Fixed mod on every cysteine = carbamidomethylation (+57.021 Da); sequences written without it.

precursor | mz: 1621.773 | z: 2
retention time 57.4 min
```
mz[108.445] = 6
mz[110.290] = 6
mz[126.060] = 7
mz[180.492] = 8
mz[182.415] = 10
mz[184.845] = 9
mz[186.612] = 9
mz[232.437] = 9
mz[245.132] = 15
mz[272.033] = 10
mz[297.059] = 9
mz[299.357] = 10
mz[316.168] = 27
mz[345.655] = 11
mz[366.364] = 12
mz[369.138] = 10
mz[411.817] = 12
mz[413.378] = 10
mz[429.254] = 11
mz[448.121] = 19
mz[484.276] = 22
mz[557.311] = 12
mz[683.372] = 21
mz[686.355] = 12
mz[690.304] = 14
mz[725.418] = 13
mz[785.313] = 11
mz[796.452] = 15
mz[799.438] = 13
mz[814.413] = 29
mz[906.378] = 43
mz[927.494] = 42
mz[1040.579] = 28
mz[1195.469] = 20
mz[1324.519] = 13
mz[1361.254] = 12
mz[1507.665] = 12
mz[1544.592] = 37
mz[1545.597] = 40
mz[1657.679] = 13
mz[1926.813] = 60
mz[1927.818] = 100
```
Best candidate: LMALQGAEILIYPTAIGYESSDSEEEQER (high)
Calculated monoisotopic mass: 3241.5337 Da
Share of listed intensity explained: 63%
Precursor neutral mass: 3241.531 Da
What each peak is: b2 (245.13) | b3 (316.17) | b4 (429.25) | b5 (557.31) | y5 (690.30) | b8 (814.41) | y7 (906.38) | b9 (927.49) | b10 (1040.58) | y10 (1195.47) | y11 (1324.52) | y13 (1544.59) | y13 M+1 (1545.60) | y14 (1657.68) | y17 (1926.81) | y17 M+1 (1927.82)

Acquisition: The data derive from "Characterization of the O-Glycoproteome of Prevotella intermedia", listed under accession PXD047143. Biological source: Prevotella intermedia ATCC 25611 = DSM 20706. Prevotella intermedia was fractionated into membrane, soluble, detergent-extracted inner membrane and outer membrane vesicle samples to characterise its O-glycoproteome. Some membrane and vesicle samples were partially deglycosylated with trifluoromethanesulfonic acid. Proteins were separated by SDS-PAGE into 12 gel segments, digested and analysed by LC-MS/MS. Protease for the digest: trypsin. Mass spectrometer: Orbitrap Fusion Lumos.